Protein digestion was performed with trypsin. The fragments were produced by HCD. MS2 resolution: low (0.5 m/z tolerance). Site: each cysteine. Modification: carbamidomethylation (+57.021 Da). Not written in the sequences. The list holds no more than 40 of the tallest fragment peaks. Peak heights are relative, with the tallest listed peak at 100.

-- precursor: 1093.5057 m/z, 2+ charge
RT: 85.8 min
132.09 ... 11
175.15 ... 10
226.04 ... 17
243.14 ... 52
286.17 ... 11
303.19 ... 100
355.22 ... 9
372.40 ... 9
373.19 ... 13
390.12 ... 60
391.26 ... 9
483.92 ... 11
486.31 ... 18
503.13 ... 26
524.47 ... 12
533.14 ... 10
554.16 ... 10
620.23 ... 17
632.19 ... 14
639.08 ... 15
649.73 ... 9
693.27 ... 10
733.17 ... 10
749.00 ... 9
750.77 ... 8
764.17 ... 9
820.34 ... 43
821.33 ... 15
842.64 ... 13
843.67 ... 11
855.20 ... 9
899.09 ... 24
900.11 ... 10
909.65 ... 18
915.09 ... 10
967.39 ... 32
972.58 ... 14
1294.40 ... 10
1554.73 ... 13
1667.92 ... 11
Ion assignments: y1 = 175.15, b2-NH3 = 226.04, b2 = 243.14, y2-NH3 = 286.17, y2 = 303.19, b3-NH3 = 373.19, b3 = 390.12, b3 13C = 391.26, b4-NH3 = 486.31, b4 = 503.13, y4 = 533.14, y5 = 620.23, b5 = 632.19, y6 = 733.17, y7 = 820.34, y7 13C = 821.33, y14^2 = 842.64, y15^2 = 899.09, y8 = 967.39, y16^2 = 972.58, y13 = 1554.73
Match: NQFLENEDTKFSLSDDQR [99%]
Share of listed intensity explained: 72%
Backbone bonds with an ion: 11 of 17
Order not shown by the fragments: N1-Q2, N6-K10